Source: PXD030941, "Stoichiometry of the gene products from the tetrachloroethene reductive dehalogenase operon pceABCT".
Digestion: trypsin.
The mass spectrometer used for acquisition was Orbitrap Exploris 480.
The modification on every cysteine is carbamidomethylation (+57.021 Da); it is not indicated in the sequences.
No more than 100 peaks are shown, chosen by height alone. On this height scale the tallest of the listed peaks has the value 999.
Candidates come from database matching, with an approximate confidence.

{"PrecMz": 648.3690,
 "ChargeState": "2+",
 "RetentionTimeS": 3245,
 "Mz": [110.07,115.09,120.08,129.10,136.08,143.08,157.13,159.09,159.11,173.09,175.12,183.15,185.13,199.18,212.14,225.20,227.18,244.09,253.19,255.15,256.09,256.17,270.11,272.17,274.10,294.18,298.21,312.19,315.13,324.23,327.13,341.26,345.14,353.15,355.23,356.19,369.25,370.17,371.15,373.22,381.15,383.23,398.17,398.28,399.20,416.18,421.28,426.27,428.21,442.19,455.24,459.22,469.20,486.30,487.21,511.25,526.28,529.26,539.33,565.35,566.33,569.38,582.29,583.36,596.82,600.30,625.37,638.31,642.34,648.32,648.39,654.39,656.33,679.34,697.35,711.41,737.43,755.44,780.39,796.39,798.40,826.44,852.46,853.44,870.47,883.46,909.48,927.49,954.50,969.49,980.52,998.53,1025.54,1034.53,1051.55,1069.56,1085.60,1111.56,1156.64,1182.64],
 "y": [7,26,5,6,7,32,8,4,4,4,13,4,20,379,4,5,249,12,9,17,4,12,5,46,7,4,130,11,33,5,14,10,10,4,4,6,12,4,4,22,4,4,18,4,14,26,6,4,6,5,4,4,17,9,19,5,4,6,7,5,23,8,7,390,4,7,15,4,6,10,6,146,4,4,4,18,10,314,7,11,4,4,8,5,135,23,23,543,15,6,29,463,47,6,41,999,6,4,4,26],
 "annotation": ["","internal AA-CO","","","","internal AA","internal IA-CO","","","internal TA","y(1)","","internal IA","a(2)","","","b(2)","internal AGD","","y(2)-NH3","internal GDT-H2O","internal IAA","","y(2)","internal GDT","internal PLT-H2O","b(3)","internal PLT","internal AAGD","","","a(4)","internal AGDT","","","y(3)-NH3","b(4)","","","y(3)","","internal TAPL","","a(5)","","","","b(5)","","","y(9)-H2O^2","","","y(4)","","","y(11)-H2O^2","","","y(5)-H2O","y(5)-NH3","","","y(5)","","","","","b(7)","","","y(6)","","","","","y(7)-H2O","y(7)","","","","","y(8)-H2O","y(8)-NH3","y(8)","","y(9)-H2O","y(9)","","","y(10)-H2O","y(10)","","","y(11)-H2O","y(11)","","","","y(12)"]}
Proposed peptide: LIAAGDTAPLTPR (almost certain)
PTMs: none
Molecular formula: C57H98N16O18
Calculated mass: 1294.7245 Da
Error: -0.8 ppm
Explained intensity: 90%